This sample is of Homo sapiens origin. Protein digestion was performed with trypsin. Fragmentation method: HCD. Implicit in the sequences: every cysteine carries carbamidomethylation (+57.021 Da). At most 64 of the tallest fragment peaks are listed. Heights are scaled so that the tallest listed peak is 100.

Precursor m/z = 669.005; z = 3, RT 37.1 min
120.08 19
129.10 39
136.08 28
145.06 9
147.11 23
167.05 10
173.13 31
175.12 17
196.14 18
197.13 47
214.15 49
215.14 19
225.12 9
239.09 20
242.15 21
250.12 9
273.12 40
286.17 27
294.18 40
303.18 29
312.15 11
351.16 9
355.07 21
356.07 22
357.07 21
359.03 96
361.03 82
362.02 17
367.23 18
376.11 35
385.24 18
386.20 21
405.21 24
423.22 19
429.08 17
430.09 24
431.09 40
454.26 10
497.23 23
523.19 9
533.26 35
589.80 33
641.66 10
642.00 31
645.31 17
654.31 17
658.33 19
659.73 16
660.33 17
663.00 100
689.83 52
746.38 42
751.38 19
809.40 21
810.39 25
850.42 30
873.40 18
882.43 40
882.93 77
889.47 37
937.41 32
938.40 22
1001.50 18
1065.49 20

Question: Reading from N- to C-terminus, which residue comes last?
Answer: Arginine, R.

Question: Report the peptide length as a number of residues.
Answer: 17 amino acid residues.

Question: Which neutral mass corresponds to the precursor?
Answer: Evaluating 3 × (m/z − 1.00728) gives 2003.993 Da.

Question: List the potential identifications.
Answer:
1) QLSGQLAELKEQM[+15.9949]TEQR | 99%

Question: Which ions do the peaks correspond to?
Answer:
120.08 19 ?
129.10 39 ?
136.08 28 ?
145.06 9 ?
147.11 23 ?
167.05 10 ?
173.13 31 ?
175.12 17 y_1
196.14 18 ?
197.13 47 ?
214.15 49 a_2
215.14 19 ?
225.12 9 b_2-NH3
239.09 20 ?
242.15 21 b_2
250.12 9 ?
273.12 40 int. SGQ
286.17 27 ?
294.18 40 ?
303.18 29 y_2
312.15 11 b_3-NH3
351.16 9 ?
355.07 21 ?
356.07 22 ?
357.07 21 ?
359.03 96 ?
361.03 82 ?
362.02 17 ?
367.23 18 ?
376.11 35 ?
385.24 18 ?
386.20 21 b_4
405.21 24 ?
423.22 19 ?
429.08 17 ?
430.09 24 ?
431.09 40 ?
454.26 10 ?
497.23 23 b_5-NH3
523.19 9 ?
533.26 35 y_8²⁺
589.80 33 y_9²⁺
641.66 10 ?
642.00 31 ?
645.31 17 y_10-H2O²⁺
654.31 17 y_10²⁺
658.33 19 ?
659.73 16 ?
660.33 17 ?
663.00 100 parent-H2O³⁺
689.83 52 y_11²⁺
746.38 42 y_12²⁺
751.38 19 ?
809.40 21 b_8-H2O
810.39 25 b_8-NH3
850.42 30 ?
873.40 18 ?
882.43 40 y_15²⁺
882.93 77 y_15²⁺ 13C
889.47 37 ?
937.41 32 y_7
938.40 22 ?
1001.50 18 y_8-CH4SO
1065.49 20 y_8

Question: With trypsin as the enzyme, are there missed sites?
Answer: 1 skipped, after K10.

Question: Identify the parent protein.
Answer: Inositol 1,4,5-trisphosphate-gated calcium channel ITPR2 (ITPR2, Q14571), residues 2662 to 2678.

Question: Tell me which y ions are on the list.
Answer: y1, y2, y7, y8, y9, y10, y11, y12 and y15.

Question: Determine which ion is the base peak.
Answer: The peak at m/z 663.00 is assigned to parent-H2O³⁺, which represents the whole peptide after loss of water.